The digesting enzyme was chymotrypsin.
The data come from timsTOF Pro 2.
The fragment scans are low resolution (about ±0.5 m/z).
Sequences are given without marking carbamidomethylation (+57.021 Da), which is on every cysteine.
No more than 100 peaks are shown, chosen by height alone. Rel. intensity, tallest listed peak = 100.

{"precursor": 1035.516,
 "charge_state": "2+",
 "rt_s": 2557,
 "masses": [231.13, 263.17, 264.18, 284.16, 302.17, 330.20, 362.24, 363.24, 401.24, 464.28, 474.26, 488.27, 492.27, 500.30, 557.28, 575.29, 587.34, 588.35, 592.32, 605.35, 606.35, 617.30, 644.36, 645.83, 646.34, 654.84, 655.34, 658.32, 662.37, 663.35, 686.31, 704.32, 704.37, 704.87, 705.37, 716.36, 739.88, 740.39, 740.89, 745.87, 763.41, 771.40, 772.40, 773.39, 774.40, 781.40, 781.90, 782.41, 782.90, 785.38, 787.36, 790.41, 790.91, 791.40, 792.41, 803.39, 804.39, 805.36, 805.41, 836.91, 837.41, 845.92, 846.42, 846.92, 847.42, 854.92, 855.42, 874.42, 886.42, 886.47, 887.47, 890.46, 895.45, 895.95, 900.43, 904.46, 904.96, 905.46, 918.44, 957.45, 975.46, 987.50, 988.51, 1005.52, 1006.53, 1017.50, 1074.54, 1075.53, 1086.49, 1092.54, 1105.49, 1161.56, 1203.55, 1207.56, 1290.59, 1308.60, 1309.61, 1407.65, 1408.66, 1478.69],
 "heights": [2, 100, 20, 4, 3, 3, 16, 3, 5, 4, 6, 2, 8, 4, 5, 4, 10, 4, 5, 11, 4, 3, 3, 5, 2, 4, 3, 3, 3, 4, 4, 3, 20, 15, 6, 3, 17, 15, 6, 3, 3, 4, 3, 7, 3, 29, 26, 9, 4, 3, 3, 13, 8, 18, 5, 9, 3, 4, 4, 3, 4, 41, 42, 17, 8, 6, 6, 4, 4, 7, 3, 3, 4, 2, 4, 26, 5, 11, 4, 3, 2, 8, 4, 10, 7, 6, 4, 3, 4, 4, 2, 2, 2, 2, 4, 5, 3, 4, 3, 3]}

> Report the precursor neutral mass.
In daltons, 2069.017, from (m/z − 1.00728) × 2.

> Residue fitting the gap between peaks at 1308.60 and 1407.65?
Here the gap is 99.05, a match for valine (V) with its residue mass of 99.07.

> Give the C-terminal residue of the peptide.
Residue: phenylalanine (F).

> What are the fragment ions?
263.17 (y2), 904.46 (b9), 791.40 (b8), 362.24 (y3), 605.35 (b6), 1005.52 (b10), 587.34 (b6-H2O), 492.27 (b5), 987.50 (b10-H2O), 773.39 (b8-H2O), 886.47 (b9-H2O), 1006.53 (b10 iso1), 474.26 (b5-H2O), 792.41 (b8 iso1), 1308.60 (b13), 592.32 (y5), 606.35 (b6 iso1), 988.51 (b10-H2O iso1), 1407.65 (b14), 663.35 (y6), 1092.54 (b11), 1290.59 (b13-H2O), 1074.54 (b11-H2O), 464.28 (a5), 363.24 (y3 iso1), 1309.61 (b13 iso1), 662.37 (b7), 1075.53 (b11-H2O iso1), 1478.69 (b15), 763.41 (a8), 644.36 (b7-H2O), 1161.56 (b12-H2O)

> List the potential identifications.
TVSGFLGELTSSEVATEVPF, 99%

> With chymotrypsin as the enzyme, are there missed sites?
The sequence shows 3: after F5, L6 and L9.